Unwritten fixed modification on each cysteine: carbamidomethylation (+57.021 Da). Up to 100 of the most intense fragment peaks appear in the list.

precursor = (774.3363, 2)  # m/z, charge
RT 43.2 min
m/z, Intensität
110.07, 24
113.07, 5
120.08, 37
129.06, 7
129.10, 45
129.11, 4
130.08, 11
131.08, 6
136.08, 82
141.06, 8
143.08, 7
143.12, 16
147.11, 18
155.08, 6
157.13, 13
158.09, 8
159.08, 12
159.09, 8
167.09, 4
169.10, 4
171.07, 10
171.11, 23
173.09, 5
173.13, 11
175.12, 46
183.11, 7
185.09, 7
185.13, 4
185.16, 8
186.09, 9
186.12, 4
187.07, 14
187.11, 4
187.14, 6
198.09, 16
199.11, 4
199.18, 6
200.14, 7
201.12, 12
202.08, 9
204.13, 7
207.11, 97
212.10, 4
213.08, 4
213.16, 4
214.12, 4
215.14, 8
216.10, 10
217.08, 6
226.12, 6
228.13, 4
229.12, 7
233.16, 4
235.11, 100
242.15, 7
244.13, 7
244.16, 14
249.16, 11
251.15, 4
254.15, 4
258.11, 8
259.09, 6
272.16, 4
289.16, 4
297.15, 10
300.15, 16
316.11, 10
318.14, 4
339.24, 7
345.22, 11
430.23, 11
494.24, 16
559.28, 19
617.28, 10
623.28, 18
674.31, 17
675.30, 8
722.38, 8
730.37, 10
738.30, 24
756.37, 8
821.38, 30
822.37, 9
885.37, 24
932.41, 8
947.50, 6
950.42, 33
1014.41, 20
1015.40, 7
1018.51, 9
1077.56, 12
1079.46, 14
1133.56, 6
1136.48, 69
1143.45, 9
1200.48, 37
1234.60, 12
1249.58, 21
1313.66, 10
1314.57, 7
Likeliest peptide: AYLGEEFDETAM(+15.99)R [0.99]
Monoisotopic mass: 1546.6610 Da; Precursor mass error: -1.9 ppm; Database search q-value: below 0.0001; Precursor neutral mass: 1546.658 Da
Labelled peaks: 120.08 [Imm-F], 129.11 [Imm-R], 136.08 [Imm-Y], 158.09 [y1-NH3+], 175.12 [y1+], 207.11 [a2+], 235.11 [b2+], 300.15 [internal LGE], 316.11 [internal GEE], 494.24 [y4+], 559.28 [y5-CH4SO+], 623.28 [y5+], 674.31 [y6-CH4SO+], 738.30 [y6+], 821.38 [y7-CH4SO+], 885.37 [y7+], 950.42 [y8-CH4SO+], 1014.41 [y8+], 1079.46 [y9-CH4SO+], 1136.48 [y10-CH4SO+], 1143.45 [y9+], 1200.48 [y10+]

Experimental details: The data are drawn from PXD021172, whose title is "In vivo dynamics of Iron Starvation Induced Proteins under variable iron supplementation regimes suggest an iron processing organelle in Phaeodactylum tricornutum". Biological source: Phaeodactylum tricornutum. The sample: material: cells. The digestion used trypsin. Data were collected on Q Exactive Plus.